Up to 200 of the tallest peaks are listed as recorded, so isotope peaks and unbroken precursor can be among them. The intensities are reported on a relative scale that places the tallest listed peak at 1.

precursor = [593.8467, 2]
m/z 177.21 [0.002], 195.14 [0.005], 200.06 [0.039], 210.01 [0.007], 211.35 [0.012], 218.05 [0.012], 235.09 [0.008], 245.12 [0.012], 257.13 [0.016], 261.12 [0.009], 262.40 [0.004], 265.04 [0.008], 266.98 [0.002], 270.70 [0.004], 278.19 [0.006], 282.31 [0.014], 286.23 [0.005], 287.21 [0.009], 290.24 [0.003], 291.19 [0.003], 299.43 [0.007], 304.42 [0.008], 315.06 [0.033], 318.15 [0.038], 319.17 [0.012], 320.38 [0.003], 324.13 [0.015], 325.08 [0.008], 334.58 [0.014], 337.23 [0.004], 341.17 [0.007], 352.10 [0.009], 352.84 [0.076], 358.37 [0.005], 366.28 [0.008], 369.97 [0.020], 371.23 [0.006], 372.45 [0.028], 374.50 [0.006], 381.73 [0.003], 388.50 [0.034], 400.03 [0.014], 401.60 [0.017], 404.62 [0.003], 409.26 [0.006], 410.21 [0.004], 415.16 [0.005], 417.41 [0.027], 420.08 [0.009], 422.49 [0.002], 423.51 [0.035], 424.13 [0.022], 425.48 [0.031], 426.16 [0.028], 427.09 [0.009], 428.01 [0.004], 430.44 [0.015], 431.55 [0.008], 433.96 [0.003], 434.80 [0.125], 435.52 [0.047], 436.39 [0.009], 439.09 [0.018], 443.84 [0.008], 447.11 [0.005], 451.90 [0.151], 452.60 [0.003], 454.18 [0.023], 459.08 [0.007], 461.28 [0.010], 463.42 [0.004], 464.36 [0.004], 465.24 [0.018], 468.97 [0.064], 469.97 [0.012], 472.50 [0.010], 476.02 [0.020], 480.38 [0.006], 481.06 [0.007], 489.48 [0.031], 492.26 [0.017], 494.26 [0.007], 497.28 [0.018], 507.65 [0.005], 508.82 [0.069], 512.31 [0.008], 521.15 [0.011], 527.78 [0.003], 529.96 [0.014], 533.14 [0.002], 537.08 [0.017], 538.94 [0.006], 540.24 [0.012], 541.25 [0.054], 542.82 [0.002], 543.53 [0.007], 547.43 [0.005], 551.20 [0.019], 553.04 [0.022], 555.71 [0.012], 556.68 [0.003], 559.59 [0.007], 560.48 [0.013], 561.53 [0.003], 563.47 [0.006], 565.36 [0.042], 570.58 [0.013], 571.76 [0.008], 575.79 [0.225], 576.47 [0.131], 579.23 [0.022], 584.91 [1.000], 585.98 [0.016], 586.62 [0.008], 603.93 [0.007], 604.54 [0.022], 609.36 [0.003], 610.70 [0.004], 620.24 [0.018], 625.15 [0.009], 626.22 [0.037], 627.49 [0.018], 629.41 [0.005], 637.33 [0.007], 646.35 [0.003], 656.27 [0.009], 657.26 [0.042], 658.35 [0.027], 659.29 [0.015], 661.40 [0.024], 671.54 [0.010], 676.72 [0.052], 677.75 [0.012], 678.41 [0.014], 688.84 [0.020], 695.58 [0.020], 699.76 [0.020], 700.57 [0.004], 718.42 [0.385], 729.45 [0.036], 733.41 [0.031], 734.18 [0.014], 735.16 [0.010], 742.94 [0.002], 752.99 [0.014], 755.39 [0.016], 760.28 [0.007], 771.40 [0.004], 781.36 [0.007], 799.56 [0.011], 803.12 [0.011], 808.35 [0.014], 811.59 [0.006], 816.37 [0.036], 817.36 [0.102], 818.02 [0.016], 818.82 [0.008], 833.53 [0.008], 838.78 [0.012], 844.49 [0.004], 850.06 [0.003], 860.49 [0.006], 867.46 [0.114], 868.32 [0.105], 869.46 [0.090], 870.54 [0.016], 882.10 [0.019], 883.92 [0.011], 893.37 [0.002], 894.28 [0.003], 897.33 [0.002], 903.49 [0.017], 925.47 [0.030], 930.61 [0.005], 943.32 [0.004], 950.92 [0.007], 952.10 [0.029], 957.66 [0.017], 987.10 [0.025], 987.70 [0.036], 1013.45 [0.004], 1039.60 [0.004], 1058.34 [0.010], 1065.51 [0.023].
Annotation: 661.40 -> y7, 718.42 -> y8 +G, 817.36 -> y9 +V, 987.70 -> y11 +GL, 584.91 -> precursor-H2O(2+)
Candidate: QAGLVGTATGLAK (99%)
Chemical formula: C51H91N15O17; Monoisotopic mass: 1185.6717 Da; Precursor error: +6.0 ppm; Backbone bonds with an ion: 4 of 12; Taxon: Oryza sativa; Precursor neutral mass: 1185.679 Da

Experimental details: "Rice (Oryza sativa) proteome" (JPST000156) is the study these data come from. This sample is of Oryza sativa origin. The sample: material: undifferentiated cultured cells; extract: tryptic digest; fraction: IEF fraction 5. The protease used was trypsin. Acquired on LTQ Orbitrap. Low-resolution MS/MS; allow 0.5 m/z on fragment masses.